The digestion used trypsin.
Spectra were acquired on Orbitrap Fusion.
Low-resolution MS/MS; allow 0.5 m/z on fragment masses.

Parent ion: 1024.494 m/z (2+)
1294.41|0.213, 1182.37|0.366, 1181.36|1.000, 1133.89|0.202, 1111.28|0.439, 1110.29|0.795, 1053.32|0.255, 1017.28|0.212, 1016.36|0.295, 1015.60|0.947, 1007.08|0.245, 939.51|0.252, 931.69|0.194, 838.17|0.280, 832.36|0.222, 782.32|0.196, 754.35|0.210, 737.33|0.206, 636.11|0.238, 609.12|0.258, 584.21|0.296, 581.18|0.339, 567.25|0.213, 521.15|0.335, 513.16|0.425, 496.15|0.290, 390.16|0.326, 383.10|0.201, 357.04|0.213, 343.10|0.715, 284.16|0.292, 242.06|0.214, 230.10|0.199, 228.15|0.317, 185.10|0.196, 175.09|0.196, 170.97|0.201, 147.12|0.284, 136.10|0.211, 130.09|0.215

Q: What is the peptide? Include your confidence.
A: GIINDLQIAGNTSDDMGWK
Probability: 99%

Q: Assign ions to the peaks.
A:
130.09: y1-NH3
147.12: y1
170.97: b2
284.16: b3
390.16: y3
496.15: b5-NH3
513.16: b5
521.15: y4
609.12: b6-NH3
636.11: y5
737.33: b7-NH3
754.35: b7
838.17: y7
939.51: y17^2+ or y8
1015.60: precursor-H2O^2+
1053.32: y9
1110.29: y10
1111.28: y10 iso1
1181.36: y11
1182.37: y11 iso1
1294.41: y12

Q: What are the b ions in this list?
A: b2, b3, b5 and b7.